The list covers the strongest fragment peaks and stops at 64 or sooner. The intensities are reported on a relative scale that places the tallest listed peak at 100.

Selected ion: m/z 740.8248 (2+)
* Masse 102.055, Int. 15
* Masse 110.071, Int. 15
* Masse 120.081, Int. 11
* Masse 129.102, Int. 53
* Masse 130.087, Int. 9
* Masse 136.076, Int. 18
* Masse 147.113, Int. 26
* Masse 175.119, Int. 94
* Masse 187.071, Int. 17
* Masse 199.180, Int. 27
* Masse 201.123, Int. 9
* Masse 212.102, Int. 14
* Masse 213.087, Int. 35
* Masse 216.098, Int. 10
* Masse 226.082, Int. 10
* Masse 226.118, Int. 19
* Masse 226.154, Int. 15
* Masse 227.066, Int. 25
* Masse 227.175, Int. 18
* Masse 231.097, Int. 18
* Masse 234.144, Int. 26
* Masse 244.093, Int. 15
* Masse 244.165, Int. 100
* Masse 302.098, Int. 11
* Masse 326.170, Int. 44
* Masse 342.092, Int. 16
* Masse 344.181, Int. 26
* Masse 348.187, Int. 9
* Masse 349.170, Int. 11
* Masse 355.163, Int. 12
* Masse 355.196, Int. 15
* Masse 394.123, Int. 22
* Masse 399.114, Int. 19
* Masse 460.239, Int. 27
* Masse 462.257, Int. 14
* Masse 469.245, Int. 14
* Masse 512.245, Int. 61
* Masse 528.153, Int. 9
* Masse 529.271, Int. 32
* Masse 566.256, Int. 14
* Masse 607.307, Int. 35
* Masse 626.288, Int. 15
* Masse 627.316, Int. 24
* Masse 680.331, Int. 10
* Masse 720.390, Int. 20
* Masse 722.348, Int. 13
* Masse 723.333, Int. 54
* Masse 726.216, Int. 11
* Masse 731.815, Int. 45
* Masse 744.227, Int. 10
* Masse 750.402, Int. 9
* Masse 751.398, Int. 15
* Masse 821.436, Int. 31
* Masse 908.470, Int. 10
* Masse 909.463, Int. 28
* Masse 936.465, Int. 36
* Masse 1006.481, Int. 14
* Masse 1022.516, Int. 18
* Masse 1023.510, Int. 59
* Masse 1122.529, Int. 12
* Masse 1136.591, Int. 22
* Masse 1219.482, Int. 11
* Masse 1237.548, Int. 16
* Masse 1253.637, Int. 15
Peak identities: 147.113 y(1), 244.165 y(2), 460.239 y(4), 607.307 y(5), 720.390 y(6), 821.436 y(7), 936.465 y(8), 1122.529 y(10), 1237.548 y(11), 244.093 b(2), 129.102 y(1)-18, 130.087 y(1)-17, 226.154 y(2)-18, 355.196 y(3)-18, 226.082 b(2)-18, 227.066 b(2)-17, 342.092 b(3)-17, 399.114 b(4)-17, 528.153 b(5)-17, 744.227 b(7)-17, 1219.482 b(11)-18, 216.098 a(2), 731.815 parent-18^2, 302.098 int. DGE, 102.055 imm. E, 120.081 imm. F
Hits:
  QDDGEDTLFSEPK | confident
Calculated mass: 1479.6365 Da | Error: -1.0 ppm | Intensity explained: 40% | Protein match: Uncharacterized protein C1orf198 (C1orf198, Q9H425) | Protein's organism: Homo sapiens
Probably co-isolated: ETLLNSATTSLNSK, 2+, precursor 739.89. Ions: 231.097 b(2), 234.144 y(2), 344.181 b(3), 348.187 y(3), 750.402 y(7), 908.470 y(9)

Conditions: Species in the dataset: Homo sapiens and Mus musculus. Proteolytic enzyme: trypsin. Note that the instrument was Q Exactive.